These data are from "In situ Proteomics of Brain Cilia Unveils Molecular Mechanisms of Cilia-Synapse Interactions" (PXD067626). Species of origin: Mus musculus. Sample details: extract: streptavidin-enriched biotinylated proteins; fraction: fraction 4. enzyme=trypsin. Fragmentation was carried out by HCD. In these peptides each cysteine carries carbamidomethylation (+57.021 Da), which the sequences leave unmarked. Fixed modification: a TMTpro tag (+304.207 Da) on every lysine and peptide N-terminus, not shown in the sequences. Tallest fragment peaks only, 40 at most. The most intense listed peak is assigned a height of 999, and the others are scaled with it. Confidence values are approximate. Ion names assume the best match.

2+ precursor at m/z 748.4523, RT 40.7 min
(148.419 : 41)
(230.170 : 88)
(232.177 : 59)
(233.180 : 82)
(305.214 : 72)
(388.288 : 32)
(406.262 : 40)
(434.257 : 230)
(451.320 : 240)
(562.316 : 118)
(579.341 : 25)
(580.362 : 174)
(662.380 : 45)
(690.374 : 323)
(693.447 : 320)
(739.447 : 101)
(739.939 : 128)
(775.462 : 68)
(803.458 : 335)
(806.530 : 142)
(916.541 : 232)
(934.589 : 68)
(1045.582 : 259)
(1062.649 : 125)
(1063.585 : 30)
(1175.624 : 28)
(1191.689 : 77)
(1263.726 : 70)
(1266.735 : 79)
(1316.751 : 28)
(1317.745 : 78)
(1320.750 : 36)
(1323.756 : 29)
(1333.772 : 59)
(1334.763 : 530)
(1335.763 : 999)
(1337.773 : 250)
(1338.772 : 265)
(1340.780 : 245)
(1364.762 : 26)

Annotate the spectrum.
  451.320 y1 +K
  580.362 y2 +E
  693.447 y3 +L
  806.530 y4 +I
  934.589 y5 +Q
  1062.649 y6 +Q
  434.257 b1 +E
  562.316 b2 +Q
  690.374 b3 +Q
  803.458 b4 +I
  916.541 b5 +L
  1045.582 b6 +E
  406.262 a1
  662.380 a3
  775.462 a4
  739.447 precursor-H2O 2+
  739.939 precursor-NH3 2+
  305.214 whole tag

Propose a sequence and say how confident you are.
- EQQILEK	0.95

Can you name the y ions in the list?
y1, y2, y3, y4, y5 and y6.

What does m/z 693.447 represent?
m/z 693.447 is due to y3, that is, the last 3 residues (LEK), charge 1+.